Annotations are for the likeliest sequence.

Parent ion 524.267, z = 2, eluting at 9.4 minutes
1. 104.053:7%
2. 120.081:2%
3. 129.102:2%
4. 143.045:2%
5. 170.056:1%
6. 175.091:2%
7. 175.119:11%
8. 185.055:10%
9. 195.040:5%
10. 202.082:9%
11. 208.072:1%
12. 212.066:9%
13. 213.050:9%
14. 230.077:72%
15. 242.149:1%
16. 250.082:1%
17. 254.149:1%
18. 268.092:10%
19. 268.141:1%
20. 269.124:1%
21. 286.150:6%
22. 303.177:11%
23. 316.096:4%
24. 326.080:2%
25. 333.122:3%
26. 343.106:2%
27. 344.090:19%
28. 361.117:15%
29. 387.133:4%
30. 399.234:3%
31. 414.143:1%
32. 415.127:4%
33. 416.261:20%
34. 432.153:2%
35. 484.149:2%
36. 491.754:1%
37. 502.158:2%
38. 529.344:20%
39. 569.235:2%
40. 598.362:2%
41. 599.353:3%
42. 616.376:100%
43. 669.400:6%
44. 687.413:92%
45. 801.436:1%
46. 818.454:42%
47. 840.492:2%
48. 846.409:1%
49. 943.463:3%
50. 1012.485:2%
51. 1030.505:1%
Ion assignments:
104.05,imm(M)
175.12,y1
202.08,a2
212.07,b2-H2O
213.05,b2-NH3
230.08,b2
242.15,int(IQ)
286.15,y2-NH3
303.18,y2
333.12,a3
343.11,b3-H2O
344.09,b3-NH3
361.12,b3
399.23,y3-NH3
414.14,b4-H2O
415.13,b4-NH3
416.26,y3
432.15,b4
502.16,b5-NH3
529.34,y4
598.36,y5-H2O
599.35,y5-NH3
616.38,y5
669.40,y6-H2O
687.41,y6
818.45,y7
Interpretation: DNMASLIQR (99%)
Mods: none
Intensity explained: 88%
Bonds covered: 7 of 8
Order taken from the database: D1-N2

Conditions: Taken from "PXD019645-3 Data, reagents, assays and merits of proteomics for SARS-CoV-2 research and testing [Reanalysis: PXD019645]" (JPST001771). Experimental condition: material: cells. Proteins were proteolysed with trypsin. Instrument: Orbitrap Fusion Lumos.